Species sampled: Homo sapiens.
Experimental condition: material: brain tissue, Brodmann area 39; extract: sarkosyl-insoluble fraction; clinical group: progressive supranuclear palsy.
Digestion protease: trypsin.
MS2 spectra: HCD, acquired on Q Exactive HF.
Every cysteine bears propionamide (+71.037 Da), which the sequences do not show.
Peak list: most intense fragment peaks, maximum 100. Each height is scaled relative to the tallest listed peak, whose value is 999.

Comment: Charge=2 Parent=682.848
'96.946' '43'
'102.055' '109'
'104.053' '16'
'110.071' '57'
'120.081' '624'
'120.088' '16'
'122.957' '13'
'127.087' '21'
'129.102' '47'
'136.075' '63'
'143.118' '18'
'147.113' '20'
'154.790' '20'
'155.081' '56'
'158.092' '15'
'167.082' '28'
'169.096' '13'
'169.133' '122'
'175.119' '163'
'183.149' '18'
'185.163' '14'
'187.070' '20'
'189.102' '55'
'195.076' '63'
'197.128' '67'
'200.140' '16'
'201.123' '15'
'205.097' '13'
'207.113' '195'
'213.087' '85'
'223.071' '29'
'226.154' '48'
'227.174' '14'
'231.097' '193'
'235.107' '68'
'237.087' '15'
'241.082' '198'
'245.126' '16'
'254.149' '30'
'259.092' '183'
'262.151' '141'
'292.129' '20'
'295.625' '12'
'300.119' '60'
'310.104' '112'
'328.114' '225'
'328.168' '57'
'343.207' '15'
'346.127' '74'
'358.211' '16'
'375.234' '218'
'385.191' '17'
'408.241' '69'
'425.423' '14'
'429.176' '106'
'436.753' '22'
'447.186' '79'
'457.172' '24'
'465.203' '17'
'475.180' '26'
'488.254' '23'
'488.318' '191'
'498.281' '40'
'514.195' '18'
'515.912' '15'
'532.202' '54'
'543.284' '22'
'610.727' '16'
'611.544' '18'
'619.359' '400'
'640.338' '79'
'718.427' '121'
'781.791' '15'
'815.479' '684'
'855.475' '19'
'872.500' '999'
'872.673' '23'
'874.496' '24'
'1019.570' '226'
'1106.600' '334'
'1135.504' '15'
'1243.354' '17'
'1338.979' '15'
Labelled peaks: a1 = 102.055, imm. M = 104.053, imm. F = 120.081, int GP-CO = 127.087, int GP = 155.081, y1-NH3 = 158.092, int PV-CO = 169.133, y1 = 175.119, int PV = 197.128, int IS = 201.123, int FG = 205.097, int SF-CO = 207.113, int II = 227.174, a2 = 231.097, int SF = 235.107, b2-H2O = 241.082, y2-NH3 = 245.126, int GPV = 254.149, b2 = 259.092, y2 = 262.151, int SFG = 292.129, b3-H2O = 328.114, int PVM = 328.168, b3 = 346.127, y3-NH3 = 358.211, y3 = 375.234, int GPVM = 385.191, y7++ = 408.241, y8++ = 436.753, b4-H2O = 475.180, y4 = 488.318, b5-H2O = 532.202, y5 = 619.359, y6 = 718.427, y7 = 815.479, y8-NH3 = 855.475, y8 = 872.500, y9 = 1019.570, y10 = 1106.600
Assignment: EESFGPVMIISR [99%]
Modified residues: none
Molecular formula: C60H97N15O19S
Bonds covered: 10 of 11
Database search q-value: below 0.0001
Protein match: Cytosolic 10-formyltetrahydrofolate dehydrogenase (ALDH1L1, O75891)
Residues: 803-814
Order taken from the database: none